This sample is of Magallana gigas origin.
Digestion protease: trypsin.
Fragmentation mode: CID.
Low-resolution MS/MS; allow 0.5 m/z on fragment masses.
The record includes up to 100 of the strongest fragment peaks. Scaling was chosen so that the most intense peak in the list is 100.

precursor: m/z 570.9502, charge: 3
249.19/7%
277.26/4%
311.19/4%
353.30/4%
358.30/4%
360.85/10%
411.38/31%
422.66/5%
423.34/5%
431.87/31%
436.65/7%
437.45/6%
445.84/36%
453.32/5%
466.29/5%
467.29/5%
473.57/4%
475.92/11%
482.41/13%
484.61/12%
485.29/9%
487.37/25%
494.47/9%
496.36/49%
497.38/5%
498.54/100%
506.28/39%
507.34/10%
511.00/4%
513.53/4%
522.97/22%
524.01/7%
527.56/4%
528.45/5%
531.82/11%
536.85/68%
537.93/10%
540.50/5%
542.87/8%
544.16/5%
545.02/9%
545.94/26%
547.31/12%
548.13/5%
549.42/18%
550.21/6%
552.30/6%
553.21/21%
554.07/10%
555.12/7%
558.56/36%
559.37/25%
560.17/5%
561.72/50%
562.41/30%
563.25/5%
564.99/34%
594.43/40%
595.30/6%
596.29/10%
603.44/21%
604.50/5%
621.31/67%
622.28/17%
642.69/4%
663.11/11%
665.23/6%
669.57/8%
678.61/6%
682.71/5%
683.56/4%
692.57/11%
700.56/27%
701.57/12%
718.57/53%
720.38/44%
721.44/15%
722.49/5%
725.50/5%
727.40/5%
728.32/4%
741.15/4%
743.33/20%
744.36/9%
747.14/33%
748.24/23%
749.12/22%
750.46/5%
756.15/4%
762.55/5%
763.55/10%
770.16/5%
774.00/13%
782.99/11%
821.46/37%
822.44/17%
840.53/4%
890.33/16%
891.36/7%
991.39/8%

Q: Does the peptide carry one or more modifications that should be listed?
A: No, none.

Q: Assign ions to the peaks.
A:
360.85	y6++
411.38	y7++
445.84	b7++
467.29	b4
484.61	y8++
487.37	b8-H2O++
496.36	b8++
506.28	y4
507.34	y4 13C
536.85	b9-H2O++
545.94	b9++
558.56	y9++
564.99	precursor-H2O+++
594.43	b10-H2O++
596.29	b5
603.44	b10++
621.31	y5
622.28	y5 13C
692.57	b12-H2O++
720.38	y6
721.44	y6 13C
743.33	b6
744.36	b6 13C
774.00	b13-H2O++
782.99	b13++
821.46	y7
822.44	y7 13C
890.33	b7
891.36	b7 13C
991.39	b8

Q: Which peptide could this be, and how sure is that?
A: SLHEEFFTVDPVYK - confident

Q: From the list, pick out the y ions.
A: y4, y5, y6, y7, y8 and y9.

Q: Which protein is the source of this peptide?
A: Large ribosomal subunit protein uL30m (A0A8W8LCD5), residues 197 to 210; number of other genes with the same peptide: 2.

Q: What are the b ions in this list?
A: b4, b5, b6, b7, b8, b9, b10 and b13.